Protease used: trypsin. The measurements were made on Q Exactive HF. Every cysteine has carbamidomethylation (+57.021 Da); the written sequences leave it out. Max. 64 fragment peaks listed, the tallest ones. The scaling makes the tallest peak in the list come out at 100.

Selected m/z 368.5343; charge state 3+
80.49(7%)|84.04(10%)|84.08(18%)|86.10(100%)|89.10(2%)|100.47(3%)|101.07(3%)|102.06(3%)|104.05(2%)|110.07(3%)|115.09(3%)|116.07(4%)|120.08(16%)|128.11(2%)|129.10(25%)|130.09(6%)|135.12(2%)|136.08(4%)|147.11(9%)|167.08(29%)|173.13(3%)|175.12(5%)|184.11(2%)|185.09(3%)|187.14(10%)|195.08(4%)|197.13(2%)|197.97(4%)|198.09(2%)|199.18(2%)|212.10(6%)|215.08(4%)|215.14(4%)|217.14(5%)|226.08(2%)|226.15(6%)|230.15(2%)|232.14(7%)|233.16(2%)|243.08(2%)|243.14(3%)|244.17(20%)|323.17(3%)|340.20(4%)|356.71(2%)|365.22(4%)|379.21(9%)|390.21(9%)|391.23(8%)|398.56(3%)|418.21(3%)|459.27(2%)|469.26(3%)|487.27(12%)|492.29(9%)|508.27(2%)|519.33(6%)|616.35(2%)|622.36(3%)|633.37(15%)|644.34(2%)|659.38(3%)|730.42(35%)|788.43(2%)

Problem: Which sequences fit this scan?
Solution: {"EMLPNKFPK": "99%"}

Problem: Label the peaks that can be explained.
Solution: 84.04 -> imm(E-H2O), 84.08 -> imm(K-NH3), 86.10 -> imm(L/I), 102.06 -> a1, 104.05 -> imm(M), 120.08 -> imm(F), 129.10 -> y1-H2O, 130.09 -> y1-NH3, 147.11 -> y1, 184.11 -> int(PN-CO), 212.10 -> int(PN), 226.15 -> y2-H2O, 243.08 -> b2-H2O, 243.14 -> int(NK), 244.17 -> y2, 340.20 -> int(PNK), 390.21 -> int(NKF), 391.23 -> y3, 487.27 -> int(PNKF), 519.33 -> y4, 616.35 -> y5-NH3, 633.37 -> y5, 730.42 -> y6